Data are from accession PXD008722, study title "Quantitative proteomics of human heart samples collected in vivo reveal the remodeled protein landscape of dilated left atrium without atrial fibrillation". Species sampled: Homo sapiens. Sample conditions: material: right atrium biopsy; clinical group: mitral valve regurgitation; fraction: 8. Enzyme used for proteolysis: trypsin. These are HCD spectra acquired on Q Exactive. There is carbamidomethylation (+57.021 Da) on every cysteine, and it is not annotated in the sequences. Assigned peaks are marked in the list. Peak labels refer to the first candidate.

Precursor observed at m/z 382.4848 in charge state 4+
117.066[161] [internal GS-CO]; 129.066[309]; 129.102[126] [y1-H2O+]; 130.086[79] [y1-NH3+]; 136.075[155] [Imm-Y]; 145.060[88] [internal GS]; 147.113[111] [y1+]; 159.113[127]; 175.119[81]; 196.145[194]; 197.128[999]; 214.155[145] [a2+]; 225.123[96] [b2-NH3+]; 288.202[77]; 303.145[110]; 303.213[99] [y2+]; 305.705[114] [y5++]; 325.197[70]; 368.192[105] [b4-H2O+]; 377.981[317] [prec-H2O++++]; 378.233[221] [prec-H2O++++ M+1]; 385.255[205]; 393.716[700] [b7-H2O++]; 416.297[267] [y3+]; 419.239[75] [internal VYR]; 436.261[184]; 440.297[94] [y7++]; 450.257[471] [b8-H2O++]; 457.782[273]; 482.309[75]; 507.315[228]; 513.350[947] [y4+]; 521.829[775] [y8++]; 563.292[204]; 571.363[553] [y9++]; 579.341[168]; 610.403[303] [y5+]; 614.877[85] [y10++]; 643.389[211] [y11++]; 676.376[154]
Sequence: QIGSVYRLPPLRK (prob. 99%)
Modifications: none | Chemical formula: C70H119N21O17 | Calculated mass: 1525.9093 Da | Mass error: +0.5 ppm | Share of listed intensity explained: 65% | Backbone bonds with an ion: 10 of 12 | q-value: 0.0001 | Stretches of unproven order: Q1-I2, R7-L8